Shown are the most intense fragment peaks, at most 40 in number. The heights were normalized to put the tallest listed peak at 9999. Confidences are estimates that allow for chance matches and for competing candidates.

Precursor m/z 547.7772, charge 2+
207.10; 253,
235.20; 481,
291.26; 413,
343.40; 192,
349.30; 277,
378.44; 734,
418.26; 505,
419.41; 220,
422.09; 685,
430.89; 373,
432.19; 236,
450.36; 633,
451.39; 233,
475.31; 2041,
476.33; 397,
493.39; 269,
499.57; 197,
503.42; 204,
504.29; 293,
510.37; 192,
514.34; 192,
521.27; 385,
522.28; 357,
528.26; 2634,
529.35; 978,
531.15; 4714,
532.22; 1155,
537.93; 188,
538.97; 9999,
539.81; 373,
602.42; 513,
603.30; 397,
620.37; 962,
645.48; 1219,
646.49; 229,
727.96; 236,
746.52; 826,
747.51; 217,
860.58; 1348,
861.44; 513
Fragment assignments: [(291.26, "y3"), (378.44, "y4"), (475.31, "y5"), (645.48, "y7"), (746.52, "y8"), (860.58, "y9"), (430.89, "y9^2"), (235.20, "b2"), (349.30, "b3"), (450.36, "b4"), (620.37, "b6"), (602.42, "b6-H2O"), (538.97, "prec-H2O^2"), (451.39, "b4 isotope"), (476.33, "y5 isotope"), (646.49, "y7 isotope"), (747.51, "y8 isotope"), (861.44, "y9 isotope")]
What it could be:
1. AYNTVAPSSGK 99%
Mods: none | Bonds covered: 6 of 10 | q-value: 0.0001 | Observed mass: 1093.540 Da | Order not fixed by the main ion series: A1-Y2, V5-A6, S9-K11

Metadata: The study's record names Bathymodiolus thermophilus and Bathymodiolus azoricus. Experimental condition: material: gill tissue. The digestion used trypsin. Fragment masses are of low resolution, good to about 0.5 m/z.